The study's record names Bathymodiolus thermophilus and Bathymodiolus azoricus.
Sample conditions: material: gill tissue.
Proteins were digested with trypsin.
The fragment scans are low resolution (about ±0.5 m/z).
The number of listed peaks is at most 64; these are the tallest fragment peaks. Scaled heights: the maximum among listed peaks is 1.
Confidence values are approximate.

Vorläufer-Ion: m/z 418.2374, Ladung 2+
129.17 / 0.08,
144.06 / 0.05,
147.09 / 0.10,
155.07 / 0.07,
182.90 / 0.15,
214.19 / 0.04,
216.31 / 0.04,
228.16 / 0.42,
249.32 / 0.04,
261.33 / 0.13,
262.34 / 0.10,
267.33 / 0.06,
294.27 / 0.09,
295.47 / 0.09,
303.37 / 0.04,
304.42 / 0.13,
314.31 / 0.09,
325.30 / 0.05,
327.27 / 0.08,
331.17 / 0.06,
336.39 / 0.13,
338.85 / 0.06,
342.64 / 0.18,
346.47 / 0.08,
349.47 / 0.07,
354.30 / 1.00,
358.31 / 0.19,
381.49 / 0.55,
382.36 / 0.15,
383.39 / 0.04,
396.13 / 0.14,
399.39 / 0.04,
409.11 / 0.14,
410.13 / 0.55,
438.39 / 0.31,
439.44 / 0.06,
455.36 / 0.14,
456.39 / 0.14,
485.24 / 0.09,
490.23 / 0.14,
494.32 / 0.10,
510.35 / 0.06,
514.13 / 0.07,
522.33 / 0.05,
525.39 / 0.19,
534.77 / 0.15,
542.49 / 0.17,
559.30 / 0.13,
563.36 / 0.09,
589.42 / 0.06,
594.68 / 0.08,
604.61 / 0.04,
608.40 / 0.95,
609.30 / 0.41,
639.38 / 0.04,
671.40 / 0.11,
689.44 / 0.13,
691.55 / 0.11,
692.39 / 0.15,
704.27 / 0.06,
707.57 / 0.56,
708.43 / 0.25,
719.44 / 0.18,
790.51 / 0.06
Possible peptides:
1. GAVNISFK	almost certain, 99%
Calculated mass: 834.4600 Da
Precursor mass error: +0.4 ppm
Intensity explained: 56%
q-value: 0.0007
Fragment annotation: 147.09 = y1 | 228.16 = b3 | 294.27 = y2 | 325.30 = b4-NH3 | 354.30 = y6++ | 381.49 = y3 | 382.36 = y3 13C | 438.39 = b5-NH3 | 439.44 = b5-NH3 13C | 455.36 = b5 | 494.32 = y4 | 525.39 = b6-NH3 | 542.49 = b6 | 608.40 = y5 | 609.30 = y5 13C | 671.40 = b7-H2O | 689.44 = b7 | 707.57 = y6 | 708.43 = y6 13C